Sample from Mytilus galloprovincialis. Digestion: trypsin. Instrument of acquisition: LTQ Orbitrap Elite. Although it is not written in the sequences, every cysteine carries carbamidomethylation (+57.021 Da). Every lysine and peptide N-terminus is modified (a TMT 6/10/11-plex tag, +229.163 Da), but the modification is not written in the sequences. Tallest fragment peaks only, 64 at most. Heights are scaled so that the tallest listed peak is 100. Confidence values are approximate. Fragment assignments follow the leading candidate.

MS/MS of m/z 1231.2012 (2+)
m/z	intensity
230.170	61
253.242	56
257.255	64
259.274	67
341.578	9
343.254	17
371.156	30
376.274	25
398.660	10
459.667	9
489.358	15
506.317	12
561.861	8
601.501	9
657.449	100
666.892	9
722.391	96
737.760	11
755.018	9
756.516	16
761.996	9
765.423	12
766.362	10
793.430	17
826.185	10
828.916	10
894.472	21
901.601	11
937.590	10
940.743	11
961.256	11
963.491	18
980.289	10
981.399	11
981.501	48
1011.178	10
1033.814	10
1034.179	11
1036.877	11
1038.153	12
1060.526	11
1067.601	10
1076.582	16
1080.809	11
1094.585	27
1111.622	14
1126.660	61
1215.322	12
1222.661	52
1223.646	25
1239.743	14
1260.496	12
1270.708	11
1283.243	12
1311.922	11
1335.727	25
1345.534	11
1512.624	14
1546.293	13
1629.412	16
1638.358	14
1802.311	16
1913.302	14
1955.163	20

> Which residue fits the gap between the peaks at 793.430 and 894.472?
The peaks are 101.042 apart, matching threonine (T) with residue mass 101.048.

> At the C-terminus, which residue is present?
Lysine, K.

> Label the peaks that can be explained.
y1 (376.274); y2 (489.358); y4 (657.449); y5 (756.516); y9 (1126.660); y10 (1239.743); b1 (343.254); b2 (506.317); b4 (722.391); b5 (793.430); b6 (894.472); b7 (981.501); b8 (1094.585); b9 (1222.661); b10 (1335.727); b7-H2O (963.491); b8-H2O (1076.582); internal PGTD (371.156); intact tag (230.170)

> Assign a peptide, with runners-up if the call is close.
{"LYTDATSIQLPGTDVPALK": "confident"}

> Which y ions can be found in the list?
y1, y2, y4, y5, y9 and y10.